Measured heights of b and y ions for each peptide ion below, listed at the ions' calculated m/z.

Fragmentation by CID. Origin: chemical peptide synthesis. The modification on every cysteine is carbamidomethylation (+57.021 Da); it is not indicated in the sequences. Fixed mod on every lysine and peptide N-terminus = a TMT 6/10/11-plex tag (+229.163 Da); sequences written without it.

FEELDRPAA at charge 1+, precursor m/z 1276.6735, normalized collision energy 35
377.239 3 b1
414.246 58 y4
506.281 12 b2
529.273 3 y5
635.324 27 b3
642.357 27 y6
748.408 18 b4
771.400 45 y7
863.435 100 b5
900.442 6 y8
1019.536 95 b6
1116.589 6 b7
1187.626 29 b8

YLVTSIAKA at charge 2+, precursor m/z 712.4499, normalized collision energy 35
393.234 65 b1
447.313 27 y2
506.318 82 b2
518.350 56 y3
605.386 77 b3
631.434 23 y4
667.926 59 b8²⁺
718.466 37 y5
793.466 22 b5
819.514 100 y6
906.550 16 b6
918.582 63 y7
977.587 23 b7
1031.666 51 y8

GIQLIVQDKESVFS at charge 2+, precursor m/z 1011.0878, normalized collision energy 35
400.276 15 b2
528.334 19 b3
641.418 27 b4
690.882 8 y10²⁺
727.461 15 b9²⁺
747.424 15 y11²⁺
754.502 31 b5
791.982 31 b10²⁺
835.498 62 b11²⁺
853.571 38 b6
867.996 23 y13²⁺
885.032 100 b12²⁺
925.519 58 y6
958.567 88 b13²⁺
981.629 35 b7
1040.546 8 y7
1096.656 46 b8
1168.605 19 y8
1267.673 27 y9
1380.757 12 y10
1453.914 4 b9
1493.841 8 y11
1621.900 12 y12
1734.984 4 y13

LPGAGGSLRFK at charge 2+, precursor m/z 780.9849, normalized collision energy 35
343.254 29 b1
376.276 2 y1
497.328 2 b3
519.817 3 b9²⁺
523.344 3 y2
568.366 3 b4
593.351 2 b10²⁺
609.861 48 y10²⁺
679.445 1 y3
936.583 1 y6
993.604 5 y7
1038.626 2 b9
1064.641 3 y8
1121.663 3 y9
1185.694 1 b10
1218.716 100 y10